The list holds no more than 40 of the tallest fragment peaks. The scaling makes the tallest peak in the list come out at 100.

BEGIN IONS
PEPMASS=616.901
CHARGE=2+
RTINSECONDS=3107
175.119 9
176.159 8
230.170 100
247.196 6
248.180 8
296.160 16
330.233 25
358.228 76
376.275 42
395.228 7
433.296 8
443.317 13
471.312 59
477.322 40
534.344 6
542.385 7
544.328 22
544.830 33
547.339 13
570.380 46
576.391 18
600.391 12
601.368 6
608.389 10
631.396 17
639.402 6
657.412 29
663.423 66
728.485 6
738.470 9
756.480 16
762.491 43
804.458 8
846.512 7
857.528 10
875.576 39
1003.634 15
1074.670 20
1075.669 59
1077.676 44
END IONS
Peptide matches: {"(+229.16)-QLVSVTK(+229.16)": "99%"}
PTMs: a TMT 6/10/11-plex tag on the N-terminus and a TMT 6/10/11-plex tag on K7
Chemical formula: C50[13C]8H103N11[15N]2O15
Monoisotopic mass: 1231.7906 Da
Explained intensity: 67%
Protein: Heat shock protein 83 (Hsp83, P02828)
Location: 525-531
Protein's organism: Drosophila melanogaster
Marked peaks: {"whole tag": 230.17, "a1": 330.23, "b1": 358.23, "y1": 376.28, "a2": 443.32, "b2": 471.31, "y2": 477.32, "a3": 542.39, "b3": 570.38, "y3": 576.39, "p-NH3++": 608.39, "b4-H2O": 639.40, "b4": 657.41, "y4": 663.42, "a5": 728.49, "b5-H2O": 738.47, "b5": 756.48, "y5": 762.49, "b6": 857.53, "y6": 875.58}

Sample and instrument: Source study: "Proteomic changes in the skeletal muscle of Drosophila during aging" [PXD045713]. The sample under study is from Drosophila melanogaster. Conditions of this sample: run type: fraction series; strain: w1118; material: thorax (skeletal muscle), male; mixed conditions: age 1 week and 8 weeks; fraction: 5. Enzymatic digestion was performed using trypsin. Spectra were acquired by HCD fragmentation; the instrument was Orbitrap Fusion.